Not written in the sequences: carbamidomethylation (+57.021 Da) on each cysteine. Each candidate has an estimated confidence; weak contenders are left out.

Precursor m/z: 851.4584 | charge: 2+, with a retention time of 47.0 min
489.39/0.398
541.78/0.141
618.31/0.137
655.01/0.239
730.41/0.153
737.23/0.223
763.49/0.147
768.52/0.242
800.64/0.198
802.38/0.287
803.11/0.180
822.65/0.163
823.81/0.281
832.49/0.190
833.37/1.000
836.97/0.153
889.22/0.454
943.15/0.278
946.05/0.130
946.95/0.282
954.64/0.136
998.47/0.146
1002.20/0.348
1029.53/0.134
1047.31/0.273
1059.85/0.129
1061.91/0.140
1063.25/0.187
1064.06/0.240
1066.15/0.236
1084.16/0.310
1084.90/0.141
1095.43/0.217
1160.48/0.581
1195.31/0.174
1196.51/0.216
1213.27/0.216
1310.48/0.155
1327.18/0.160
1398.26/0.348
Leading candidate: DISIILNTTLENAER (0.99)
Mods: none
Formula: C72H124N20O27
Monoisotopic mass: 1700.8945 Da
Error: +4.6 ppm
Intensity explained: 28%
From protein: Cell division protein FtsA (ftsA, A0A2T5IR26)
Position in protein: 255-269
Protein's organism: Trichococcus patagoniensis
Observed mass: 1700.902 Da
Order not shown by the fragments: D1-I2, S3-I5, N7-L10, N12-A13, E14-R15
What each peak is: 1160.48 (y10), 1398.26 (b13), 1084.16 (b10), 1047.31 (y9), 655.01 (b6), 737.23 (y13(2+)), 1196.51 (b11-NH3), 1213.27 (b11), 1195.31 (b11-H2O), 1310.48 (b12-NH3)

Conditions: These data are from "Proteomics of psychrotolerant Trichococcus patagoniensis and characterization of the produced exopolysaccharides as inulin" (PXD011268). Material from Trichococcus patagoniensis was analysed. Sample details: strain: DSM 18806T; material: cells; treatment: growth at 30 °C; extract: French press lysate, in-gel tryptic digest; fraction: gel slice b. Proteins were digested with trypsin. Acquisition details: instrument LTQ Orbitrap, fragmentation CID. Expect fragment mass errors of up to 0.5 m/z.